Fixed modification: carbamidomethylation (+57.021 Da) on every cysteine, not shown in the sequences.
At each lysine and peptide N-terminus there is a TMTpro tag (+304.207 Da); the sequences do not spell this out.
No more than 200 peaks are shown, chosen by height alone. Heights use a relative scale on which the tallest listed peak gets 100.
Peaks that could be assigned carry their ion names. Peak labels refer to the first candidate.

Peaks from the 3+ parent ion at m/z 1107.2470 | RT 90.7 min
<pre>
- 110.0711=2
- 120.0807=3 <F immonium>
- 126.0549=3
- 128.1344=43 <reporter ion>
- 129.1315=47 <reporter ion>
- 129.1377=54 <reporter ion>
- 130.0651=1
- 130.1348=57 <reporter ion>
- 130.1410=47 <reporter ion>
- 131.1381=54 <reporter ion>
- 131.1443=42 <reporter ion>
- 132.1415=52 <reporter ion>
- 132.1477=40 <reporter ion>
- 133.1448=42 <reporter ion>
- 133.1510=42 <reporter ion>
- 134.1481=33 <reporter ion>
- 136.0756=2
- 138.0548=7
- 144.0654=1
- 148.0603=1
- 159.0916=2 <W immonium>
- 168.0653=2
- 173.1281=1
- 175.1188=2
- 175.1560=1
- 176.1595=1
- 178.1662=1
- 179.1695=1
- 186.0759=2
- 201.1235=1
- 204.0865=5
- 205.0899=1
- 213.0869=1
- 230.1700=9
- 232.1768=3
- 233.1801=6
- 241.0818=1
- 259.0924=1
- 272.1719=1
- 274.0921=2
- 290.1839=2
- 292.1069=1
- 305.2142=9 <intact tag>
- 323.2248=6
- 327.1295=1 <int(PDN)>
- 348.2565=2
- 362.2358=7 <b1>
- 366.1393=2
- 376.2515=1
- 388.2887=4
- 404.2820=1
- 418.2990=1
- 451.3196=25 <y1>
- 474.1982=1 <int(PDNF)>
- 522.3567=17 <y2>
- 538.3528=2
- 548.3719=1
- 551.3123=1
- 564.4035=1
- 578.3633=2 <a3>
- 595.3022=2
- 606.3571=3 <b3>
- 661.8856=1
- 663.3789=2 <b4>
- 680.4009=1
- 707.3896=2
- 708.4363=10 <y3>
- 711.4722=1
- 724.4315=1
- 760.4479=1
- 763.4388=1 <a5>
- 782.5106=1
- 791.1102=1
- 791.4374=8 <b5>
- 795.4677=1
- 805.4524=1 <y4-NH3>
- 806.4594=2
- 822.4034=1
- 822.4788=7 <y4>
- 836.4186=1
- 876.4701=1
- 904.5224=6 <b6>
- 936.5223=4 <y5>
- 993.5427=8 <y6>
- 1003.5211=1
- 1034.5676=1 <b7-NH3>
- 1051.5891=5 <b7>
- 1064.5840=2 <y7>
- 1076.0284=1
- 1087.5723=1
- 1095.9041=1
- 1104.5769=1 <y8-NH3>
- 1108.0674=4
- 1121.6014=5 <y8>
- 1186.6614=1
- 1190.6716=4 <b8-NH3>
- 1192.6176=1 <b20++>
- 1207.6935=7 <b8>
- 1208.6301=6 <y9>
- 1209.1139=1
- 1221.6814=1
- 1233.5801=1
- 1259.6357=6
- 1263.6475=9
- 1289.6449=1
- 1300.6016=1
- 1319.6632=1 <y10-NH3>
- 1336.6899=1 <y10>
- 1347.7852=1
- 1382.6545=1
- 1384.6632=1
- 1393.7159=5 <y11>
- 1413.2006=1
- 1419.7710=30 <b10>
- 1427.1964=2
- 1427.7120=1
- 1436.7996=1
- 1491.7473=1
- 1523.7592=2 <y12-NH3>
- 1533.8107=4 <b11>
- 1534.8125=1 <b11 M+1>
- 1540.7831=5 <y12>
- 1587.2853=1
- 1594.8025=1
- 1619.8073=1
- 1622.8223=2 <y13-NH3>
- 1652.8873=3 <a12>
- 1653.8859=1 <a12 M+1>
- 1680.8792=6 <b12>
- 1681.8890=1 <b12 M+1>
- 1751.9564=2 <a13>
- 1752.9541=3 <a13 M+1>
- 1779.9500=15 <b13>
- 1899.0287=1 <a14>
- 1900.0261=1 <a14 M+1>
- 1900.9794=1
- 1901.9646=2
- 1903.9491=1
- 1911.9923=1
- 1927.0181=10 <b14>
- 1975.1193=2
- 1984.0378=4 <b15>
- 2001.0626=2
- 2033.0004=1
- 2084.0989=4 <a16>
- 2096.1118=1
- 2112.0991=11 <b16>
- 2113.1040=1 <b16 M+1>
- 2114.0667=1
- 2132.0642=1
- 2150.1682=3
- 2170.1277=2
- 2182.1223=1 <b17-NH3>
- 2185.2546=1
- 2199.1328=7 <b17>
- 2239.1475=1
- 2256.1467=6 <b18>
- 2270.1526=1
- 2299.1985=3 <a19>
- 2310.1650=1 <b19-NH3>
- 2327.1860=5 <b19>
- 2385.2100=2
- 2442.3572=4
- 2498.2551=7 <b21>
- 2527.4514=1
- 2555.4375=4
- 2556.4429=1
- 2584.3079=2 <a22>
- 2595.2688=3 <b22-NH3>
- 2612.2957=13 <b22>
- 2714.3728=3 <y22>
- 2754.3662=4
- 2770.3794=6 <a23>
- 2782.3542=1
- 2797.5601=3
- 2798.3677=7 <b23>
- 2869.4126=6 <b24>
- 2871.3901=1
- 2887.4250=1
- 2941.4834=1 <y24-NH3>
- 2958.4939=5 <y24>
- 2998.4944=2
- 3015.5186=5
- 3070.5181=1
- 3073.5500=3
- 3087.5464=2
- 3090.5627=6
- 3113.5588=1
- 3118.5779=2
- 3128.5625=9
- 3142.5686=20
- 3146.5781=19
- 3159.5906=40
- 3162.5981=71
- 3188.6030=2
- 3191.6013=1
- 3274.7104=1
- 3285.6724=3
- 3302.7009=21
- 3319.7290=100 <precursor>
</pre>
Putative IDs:
  GPFGQIFRPDNFVFGQSGAGNNWAK 99%
Monoisotopic mass: 3318.7184 Da | Backbone bonds with an ion: 22 of 24 | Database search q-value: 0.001 | Observed mass: 3318.719 Da | Peptide ends: one end was not made by the enzyme | Residues the ladder does not order: P2-F3, P9-D10

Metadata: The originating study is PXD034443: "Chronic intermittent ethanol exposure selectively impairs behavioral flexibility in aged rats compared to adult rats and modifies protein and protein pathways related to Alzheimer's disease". Sample from Rattus norvegicus. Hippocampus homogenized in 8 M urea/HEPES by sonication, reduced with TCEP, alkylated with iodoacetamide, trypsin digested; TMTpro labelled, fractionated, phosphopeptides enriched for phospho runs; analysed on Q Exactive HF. Recorded for this sample: material: hippocampus; time: aged (70 weeks old at start); tmt mix: ethanol gavage and water gavage rats; fraction: 24. Cleaved with trypsin. Instrument for these spectra: Q Exactive HF.